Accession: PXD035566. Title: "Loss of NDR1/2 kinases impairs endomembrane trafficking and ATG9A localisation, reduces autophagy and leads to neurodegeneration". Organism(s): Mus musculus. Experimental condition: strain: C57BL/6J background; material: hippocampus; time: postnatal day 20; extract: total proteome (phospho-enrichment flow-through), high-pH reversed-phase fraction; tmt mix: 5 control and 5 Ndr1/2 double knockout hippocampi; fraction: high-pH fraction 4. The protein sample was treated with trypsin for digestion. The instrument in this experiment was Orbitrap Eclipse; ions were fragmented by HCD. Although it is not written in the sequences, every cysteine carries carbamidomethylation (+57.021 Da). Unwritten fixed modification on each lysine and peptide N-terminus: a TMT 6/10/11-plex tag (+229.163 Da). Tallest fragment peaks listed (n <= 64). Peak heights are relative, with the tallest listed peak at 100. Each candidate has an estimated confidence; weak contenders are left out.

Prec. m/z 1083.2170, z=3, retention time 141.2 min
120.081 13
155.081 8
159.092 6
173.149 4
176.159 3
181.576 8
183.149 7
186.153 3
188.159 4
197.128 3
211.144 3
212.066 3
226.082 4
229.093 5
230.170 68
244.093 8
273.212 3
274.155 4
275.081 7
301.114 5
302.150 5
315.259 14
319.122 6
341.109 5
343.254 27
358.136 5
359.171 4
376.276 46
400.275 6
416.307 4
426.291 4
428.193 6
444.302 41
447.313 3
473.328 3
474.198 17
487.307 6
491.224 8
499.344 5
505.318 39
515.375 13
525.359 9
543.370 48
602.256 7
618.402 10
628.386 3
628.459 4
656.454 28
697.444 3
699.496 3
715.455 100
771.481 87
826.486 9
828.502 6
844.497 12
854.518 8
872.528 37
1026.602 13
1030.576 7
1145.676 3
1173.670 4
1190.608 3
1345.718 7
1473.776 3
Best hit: LTVIDTPGFGDQINNENCWEPIEK (prob. 0.99)
Molecular formula: C138[13C]8H225N33[15N]2O46S
Calculated mass: 3246.6273 Da
Matched intensity: 89%
Backbone bonds with an ion: 17 of 23
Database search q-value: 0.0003
Protein: Neuronal-specific septin-3 (Septin3, Q9Z1S5)
Protein's organism: Mus musculus
Precursor neutral mass: 3246.629 Da
Stretches of unproven order: P7-G8, G10-D11, I13-N17
Annotated peaks: 715.455 y4 | 771.481 b5 | 230.170 cleaved tag | 543.370 b3 | 376.276 y1 | 444.302 b2 | 505.318 y2 | 872.528 b6 | 656.454 b4 | 343.254 b1 | 474.198 internal-PGFGD | 315.259 a1 | 120.081 imm F | 1026.602 b8 | 515.375 a3 | 844.497 y5 | 618.402 y3 | 525.359 b3-H2O | 826.486 y5-H2O | 854.518 b6-H2O | 155.081 internal-PG | 244.093 internal-DQ | 183.149 internal-PI-CO | 1030.576 y6 | 602.256 internal-PGFGDQ | 1345.718 b11 | 275.081 internal-NC | 487.307 y2-H2O | 159.092 imm W | 358.136 internal-NNE | 229.093 internal-NN | 301.114 internal-GDQ | 302.150 internal-PGF | 416.307 a2 | 628.459 a4 | 426.291 b2-H2O | 1173.670 b9 | 359.171 internal-PGFG | 1190.608 y7 | 697.444 y4-H2O | 1473.776 b12 | 1145.676 a9 | 211.144 internal-PI